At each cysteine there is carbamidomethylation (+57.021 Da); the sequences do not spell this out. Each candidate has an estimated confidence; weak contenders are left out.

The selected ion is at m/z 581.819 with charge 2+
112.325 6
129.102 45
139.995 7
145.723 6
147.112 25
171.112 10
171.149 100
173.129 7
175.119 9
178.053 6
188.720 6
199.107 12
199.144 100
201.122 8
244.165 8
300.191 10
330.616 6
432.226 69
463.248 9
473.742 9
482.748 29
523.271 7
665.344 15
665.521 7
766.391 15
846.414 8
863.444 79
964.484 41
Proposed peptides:
#1 VVTPTTTTTNK, probability 0.99
Matched intensity: 91%
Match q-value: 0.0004
Protein match: Nucleolar GTP-binding protein 2 (DDB_G0280289, Q54VK1)
Organism: Dictyostelium discoideum
Peak labels: [(147.112, "y1"), (463.248, "y4"), (665.344, "y6"), (766.391, "y7"), (863.444, "y8"), (432.226, "y8 2+"), (964.484, "y9"), (482.748, "y9 2+"), (199.144, "b2"), (300.191, "b3"), (129.102, "y1-H2O"), (846.414, "y8-NH3"), (473.742, "y9-H2O 2+"), (523.271, "y10-H2O 2+"), (171.149, "a2"), (171.112, "internal TP-CO"), (173.129, "internal VT-CO"), (199.107, "internal TP"), (201.122, "internal VT")]

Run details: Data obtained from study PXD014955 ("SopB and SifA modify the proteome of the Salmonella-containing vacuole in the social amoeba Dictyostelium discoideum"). Species listed for the study: Dictyostelium discoideum and Salmonella enterica subsp. enterica serovar Typhimurium str. 14028S. The sample: fraction: gel slice 3. Digestion of the proteins employed trypsin. The spectra come from Q Exactive, and fragmentation was by HCD.